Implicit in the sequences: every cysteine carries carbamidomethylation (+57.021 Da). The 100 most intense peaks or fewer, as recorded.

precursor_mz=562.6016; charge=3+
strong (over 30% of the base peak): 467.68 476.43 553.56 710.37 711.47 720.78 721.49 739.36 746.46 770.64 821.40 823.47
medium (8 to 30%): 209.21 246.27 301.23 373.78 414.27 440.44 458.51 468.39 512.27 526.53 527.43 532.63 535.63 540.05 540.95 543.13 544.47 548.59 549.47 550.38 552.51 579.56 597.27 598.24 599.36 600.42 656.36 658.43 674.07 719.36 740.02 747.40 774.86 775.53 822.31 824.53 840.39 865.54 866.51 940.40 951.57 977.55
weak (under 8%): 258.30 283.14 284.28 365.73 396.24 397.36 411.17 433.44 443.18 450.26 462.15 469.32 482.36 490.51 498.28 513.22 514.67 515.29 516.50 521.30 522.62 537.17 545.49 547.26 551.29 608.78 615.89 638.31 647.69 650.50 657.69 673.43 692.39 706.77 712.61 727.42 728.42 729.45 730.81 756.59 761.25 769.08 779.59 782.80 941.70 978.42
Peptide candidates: {"HAMTGCYLFSHEVK[+6.0201]": "very likely"}
Modifications: a heavy SILAC label on K14 | Elemental formula: C68[13C]6H110N20O21S2 | Precursor mass error: +1.9 ppm | Matched intensity: 20% | Bond coverage: 7 of 13 | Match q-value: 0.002 | Organism: Saccharomyces cerevisiae | Precursor neutral mass: 1684.783 Da | Residues whose order the peaks leave open: T4-G5, F9-K14
Peak labels: 865.54 (y7); 433.44 (y7++); 674.07 (y11++); 739.36 (y12++); 774.86 (y13++); 209.21 (b2); 498.28 (b5); 658.43 (b6); 821.40 (b7); 467.68 (b8++); 822.31 (b7 iso1); 866.51 (y7 iso1)

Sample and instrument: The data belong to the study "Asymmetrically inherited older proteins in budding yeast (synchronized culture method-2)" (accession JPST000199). Organism of origin: Saccharomyces cerevisiae. Recorded for this sample: run type: fraction series; material: mother cells; time: one synchronized cell cycle from virgin G1 cells; fraction: 15. Proteolytic enzyme: trypsin. Analysis was carried out on LTQ Orbitrap. Fragment masses are of low resolution, good to about 0.5 m/z.